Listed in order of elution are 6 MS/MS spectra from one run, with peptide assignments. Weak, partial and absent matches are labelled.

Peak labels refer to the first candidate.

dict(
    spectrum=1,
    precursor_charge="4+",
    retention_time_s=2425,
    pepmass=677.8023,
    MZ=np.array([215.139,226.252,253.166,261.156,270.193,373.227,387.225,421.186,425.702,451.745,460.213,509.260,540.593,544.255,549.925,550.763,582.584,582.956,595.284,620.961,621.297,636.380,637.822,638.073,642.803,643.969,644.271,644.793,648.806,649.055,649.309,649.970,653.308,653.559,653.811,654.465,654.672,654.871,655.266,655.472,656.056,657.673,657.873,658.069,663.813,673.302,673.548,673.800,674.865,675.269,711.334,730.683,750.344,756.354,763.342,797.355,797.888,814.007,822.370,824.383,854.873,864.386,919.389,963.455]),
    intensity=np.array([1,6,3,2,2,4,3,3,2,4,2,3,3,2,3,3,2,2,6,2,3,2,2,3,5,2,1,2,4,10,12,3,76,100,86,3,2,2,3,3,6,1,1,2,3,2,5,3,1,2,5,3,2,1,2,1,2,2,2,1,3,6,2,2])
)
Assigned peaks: b2-NH3 at 253.166, y2 at 261.156, b2 at 270.193, b7-H3PO4(2+) at 387.225, y3 at 421.186, b8-H3PO4(2+) at 451.745, b9-H3PO4(2+) at 509.260, y9(2+) at 550.763, b15(3+) at 582.584, b11-H3PO4(2+) at 595.284, b6-H3PO4 at 636.380, y11(2+) at 642.803, b11(2+) at 644.271, parent-H3PO4(4+) at 653.308, parent-H3PO4(4+) iso1 at 653.559, parent-H3PO4(4+) iso2 at 653.811, b12-H3PO4(2+) at 663.813, parent-H2O(4+) at 673.302, parent-NH3(4+) at 673.548, parent-NH3(4+) iso1 at 673.800, y12(2+) at 711.334, y6 at 750.344, b20(3+) at 763.342, y14(2+) at 797.355, b15-H3PO4(2+) at 824.383, y15(2+) at 854.873, y7 at 864.386, y16(2+) at 919.389, y8 at 963.455
Top candidate: IRPS[Phospho]LSHEDGDHPSHVNSLEC[Carbamidomethyl]NK, 0.55; IRPSLS[Phospho]HEDGDHPSHVNSLEC[Carbamidomethyl]NK, 0.45
The fragments leave the site open.
Protein: F16F4.11 protein (At1g21200, Q9LMN5); Taxon: Arabidopsis thaliana; Measured neutral mass: 2707.180 Da

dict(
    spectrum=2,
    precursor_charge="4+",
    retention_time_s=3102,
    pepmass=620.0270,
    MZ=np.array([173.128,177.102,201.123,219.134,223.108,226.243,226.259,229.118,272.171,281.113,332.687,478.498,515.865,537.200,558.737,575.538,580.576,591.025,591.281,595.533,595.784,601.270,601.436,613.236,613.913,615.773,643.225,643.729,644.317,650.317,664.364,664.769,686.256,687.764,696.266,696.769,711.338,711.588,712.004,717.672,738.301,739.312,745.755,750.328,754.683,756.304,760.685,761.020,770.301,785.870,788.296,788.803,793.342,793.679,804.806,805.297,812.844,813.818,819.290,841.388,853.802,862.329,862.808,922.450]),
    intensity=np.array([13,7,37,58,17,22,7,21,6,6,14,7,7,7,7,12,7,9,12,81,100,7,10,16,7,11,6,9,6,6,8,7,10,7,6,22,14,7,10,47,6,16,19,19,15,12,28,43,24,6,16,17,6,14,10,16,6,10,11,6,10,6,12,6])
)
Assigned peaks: a2 at 201.123, b2 at 229.118, y5(2+) at 332.687, parent-H3PO4(4+) at 595.533, parent-H3PO4(4+) iso1 at 595.784, parent-NH3(4+) at 615.773, y10(2+) at 644.317, y5 at 664.364, y18(3+) at 750.328, y13-H3PO4(2+) at 785.870, y19(3+) at 793.342, y19(3+) iso1 at 793.679, y7 at 922.450
Top candidate: VESDHLQVS[Phospho]DHDIEEPKYEK, 0.70; VES[Phospho]DHLQVSDHDIEEPKYEK, 0.20
The fragments leave the site open.
Measured neutral mass: 2476.079 Da

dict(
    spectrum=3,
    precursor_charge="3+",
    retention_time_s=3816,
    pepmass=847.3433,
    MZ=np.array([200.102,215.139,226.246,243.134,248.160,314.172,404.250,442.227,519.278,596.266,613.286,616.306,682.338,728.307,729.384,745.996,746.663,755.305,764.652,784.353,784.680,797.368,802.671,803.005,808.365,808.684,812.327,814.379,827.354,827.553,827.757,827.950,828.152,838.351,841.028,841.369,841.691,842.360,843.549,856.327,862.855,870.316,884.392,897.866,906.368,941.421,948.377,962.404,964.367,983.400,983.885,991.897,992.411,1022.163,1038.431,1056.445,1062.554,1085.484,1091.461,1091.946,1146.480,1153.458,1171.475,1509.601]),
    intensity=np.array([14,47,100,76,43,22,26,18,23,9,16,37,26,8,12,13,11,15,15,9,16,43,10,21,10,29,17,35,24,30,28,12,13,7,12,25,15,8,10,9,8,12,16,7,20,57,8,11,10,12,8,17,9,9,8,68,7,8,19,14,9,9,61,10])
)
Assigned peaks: internal-AQ at 200.102, a2 at 215.139, b2 at 243.134, y2 at 248.160, b3 at 314.172, y4 at 404.250, b4 at 442.227, y5 at 519.278, b6-NH3 at 596.266, b6 at 613.286, y6 at 682.338, b8-NH3 at 784.353, y7 at 797.368, b9-NH3 at 841.369, y16(2+) at 870.316, y8 at 884.392, y9 at 941.421, y18(2+) at 964.367, y10-H2O at 1038.431, y10 at 1056.445, b12-H3PO4 at 1085.484, y11-H2O at 1153.458, y11 at 1171.475
Top candidate: LEAQGNSTGGTS[Phospho]WDDGSDYDGVTK, 0.45; LEAQGNSTGGT[Phospho]SWDDGSDYDGVTK, 0.35; LEAQGNST[Phospho]GGTSWDDGSDYDGVTK, 0.10; LEAQGNS[Phospho]TGGTSWDDGSDYDGVTK, 0.05
The fragments leave the site open.
Protein: Jacalin-related lectin 34 (JAL34, O04310); Taxon: Arabidopsis thaliana; Measured neutral mass: 2539.008 Da

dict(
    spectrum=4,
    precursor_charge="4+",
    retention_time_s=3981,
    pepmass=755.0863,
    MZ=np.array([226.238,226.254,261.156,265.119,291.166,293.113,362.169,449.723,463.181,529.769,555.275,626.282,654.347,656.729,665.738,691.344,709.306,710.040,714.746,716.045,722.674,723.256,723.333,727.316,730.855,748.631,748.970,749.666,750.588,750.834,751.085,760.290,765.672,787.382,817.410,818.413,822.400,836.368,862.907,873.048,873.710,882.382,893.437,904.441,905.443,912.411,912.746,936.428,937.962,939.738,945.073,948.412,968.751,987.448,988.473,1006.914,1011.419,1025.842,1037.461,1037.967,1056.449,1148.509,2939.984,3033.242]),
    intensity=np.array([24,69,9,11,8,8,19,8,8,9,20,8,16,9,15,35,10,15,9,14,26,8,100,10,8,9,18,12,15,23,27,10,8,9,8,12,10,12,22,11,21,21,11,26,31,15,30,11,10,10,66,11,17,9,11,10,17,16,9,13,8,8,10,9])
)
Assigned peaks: y2 at 261.156, y6(2+) at 362.169, internal-PYSD at 463.181, y5 at 626.282, y6 at 723.333, parent-H2O(4+) at 750.588, parent-NH3(4+) at 750.834, parent-NH3(4+) iso1 at 751.085, b20(3+) at 765.672, y7 at 822.400, y15(2+) at 862.907, y22(3+) at 873.048, y8 at 893.437, y24(3+) at 945.073, y25(3+) at 968.751, y18-H3PO4(2+) at 988.473, y18(2+) at 1037.461, y18(2+) iso1 at 1037.967
Top candidate: LASENEYHPAT[Phospho]PSEKDQFAVPYSDNK, 0.90
Error: +1.1 ppm; Bond coverage: 10 of 25; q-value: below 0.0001; Measured neutral mass: 3016.316 Da

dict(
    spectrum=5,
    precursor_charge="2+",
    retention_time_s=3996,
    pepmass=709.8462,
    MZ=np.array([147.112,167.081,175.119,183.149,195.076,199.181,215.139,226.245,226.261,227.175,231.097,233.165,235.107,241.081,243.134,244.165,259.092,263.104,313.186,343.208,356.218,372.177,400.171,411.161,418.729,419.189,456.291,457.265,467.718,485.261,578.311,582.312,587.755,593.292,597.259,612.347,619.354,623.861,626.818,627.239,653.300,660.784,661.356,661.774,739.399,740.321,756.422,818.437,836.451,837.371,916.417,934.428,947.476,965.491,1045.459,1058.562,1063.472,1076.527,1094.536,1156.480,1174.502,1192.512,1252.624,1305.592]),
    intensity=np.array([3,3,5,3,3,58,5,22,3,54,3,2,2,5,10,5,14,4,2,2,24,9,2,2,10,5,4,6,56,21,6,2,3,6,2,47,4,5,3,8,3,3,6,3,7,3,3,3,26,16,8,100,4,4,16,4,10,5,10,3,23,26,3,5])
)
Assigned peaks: y1 at 147.112, a2 at 199.181, internal-LE-CO at 215.139, b2 at 227.175, internal-EE-CO at 231.097, internal-EE-H2O at 241.081, internal-LE at 243.134, y2 at 244.165, internal-EE at 259.092, y3-H3PO4 at 313.186, b3 at 356.218, internal-LEE at 372.177, y3 at 411.161, y8-H3PO4(2+) at 418.729, y7(2+) at 419.189, a4 at 457.265, y8(2+) at 467.718, b4 at 485.261, b5 at 582.312, y10-H2O(2+) at 587.755, y5 at 627.239, y11(2+) at 653.300, b6-H2O at 661.356, y7-H3PO4 at 739.399, y6 at 740.321, y8-H3PO4 at 836.451, y7 at 837.371, y8-H2O at 916.417, y8 at 934.428, y9-H3PO4 at 965.491, y9-H2O at 1045.459, y9 at 1063.472, y10-H3PO4 at 1094.536, y10-H2O at 1174.502, y10 at 1192.512, y11 at 1305.592
Top candidate: ILEEPPLSES[Phospho]PK, 0.98
Error: +2.6 ppm; Bond coverage: 10 of 11; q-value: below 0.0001; Measured neutral mass: 1417.678 Da

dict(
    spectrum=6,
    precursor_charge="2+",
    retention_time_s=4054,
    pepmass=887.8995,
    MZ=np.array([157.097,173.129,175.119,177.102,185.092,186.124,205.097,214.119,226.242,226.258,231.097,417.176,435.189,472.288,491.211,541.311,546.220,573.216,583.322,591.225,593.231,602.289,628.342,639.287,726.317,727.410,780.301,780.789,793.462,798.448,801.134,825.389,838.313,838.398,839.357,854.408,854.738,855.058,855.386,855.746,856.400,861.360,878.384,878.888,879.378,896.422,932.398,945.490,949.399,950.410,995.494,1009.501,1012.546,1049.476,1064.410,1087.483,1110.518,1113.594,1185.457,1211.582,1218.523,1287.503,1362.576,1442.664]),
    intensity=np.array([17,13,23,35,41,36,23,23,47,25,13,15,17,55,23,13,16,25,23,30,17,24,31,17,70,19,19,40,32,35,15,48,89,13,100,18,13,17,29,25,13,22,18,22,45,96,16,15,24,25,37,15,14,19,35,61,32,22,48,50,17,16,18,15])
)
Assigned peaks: y1 at 175.119, a2 at 177.102, b2 at 205.097, internal-ET at 231.097, b4-H2O at 417.176, b4 at 435.189, y4 at 472.288, y5-H3PO4 at 541.311, b5-H2O at 546.220, y6-H3PO4 at 628.342, y5 at 639.287, y6 at 726.317, y7-H3PO4 at 727.410, b7 at 780.301, y8-H3PO4 at 798.448, y7 at 825.389, b8-H2O at 861.360, parent-H2O(2+) at 878.888, b8 at 879.378, y8 at 896.422, b9-H2O at 932.398, b9 at 950.410, y9 at 995.494, y10-H3PO4 at 1012.546, b10 at 1049.476, y10 at 1110.518, y11-H3PO4 at 1113.594, y11 at 1211.582
Top candidate: GFETETDVAVSS[Phospho]PVTR, 0.98
Error: +1.3 ppm; Bond coverage: 11 of 15; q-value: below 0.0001; Measured neutral mass: 1773.784 Da

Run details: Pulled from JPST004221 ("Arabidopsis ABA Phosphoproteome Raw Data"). The biological source of the sample is Arabidopsis thaliana. Experimental condition: strain: Col-0; genotype: wild type; material: root; treatment: abscisic acid (ABA); dose: 50 µM; time: 0 min; extract: phosphopeptide enrichment (HAMMOC). Protein cleavage by trypsin. Instrument: Q Exactive, HCD.